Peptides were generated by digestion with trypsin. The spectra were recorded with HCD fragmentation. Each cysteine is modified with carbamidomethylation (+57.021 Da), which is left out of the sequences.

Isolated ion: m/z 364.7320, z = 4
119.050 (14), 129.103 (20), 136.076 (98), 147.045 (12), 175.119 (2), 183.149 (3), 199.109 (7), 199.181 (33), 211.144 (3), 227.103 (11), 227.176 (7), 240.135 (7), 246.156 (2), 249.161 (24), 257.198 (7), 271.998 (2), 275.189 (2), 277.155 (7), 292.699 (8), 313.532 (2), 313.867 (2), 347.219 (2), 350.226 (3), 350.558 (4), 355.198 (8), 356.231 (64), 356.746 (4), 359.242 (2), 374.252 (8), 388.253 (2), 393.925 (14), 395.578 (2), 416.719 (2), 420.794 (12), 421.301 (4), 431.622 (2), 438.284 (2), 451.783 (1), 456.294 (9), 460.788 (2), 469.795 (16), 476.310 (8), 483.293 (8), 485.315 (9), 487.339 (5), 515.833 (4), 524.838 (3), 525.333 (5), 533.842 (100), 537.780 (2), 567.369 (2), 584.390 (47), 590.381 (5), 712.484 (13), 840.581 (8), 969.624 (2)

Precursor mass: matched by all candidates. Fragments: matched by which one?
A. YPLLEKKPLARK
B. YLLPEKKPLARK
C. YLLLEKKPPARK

B. Match counts for b and y ions: 11 for A, 16 for B and 7 for C.

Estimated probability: 99%
Identified fragments:
129.103,y1-H2O
136.076,imm Y
183.149,internal LP-CO
199.109,internal PE-CO
199.181,internal LL-CO
211.144,internal LP
227.103,internal PE
227.176,internal LL
249.161,a2
257.198,internal KK
277.155,b2
292.699,y5^2+
355.198,internal PEK
356.231,y9^3+
356.746,y6^2+
374.252,y3
393.925,y10^3+
420.794,y7^2+
431.622,y11^3+
438.284,internal PLAR
476.310,y8-H2O^2+
483.293,internal PEKK
485.315,y8^2+
487.339,y4
524.838,y9-H2O^2+
525.333,y9-NH3^2+
533.842,y9^2+
567.369,y5-NH3
584.390,y5
590.381,y10^2+
712.484,y6
840.581,y7
969.624,y8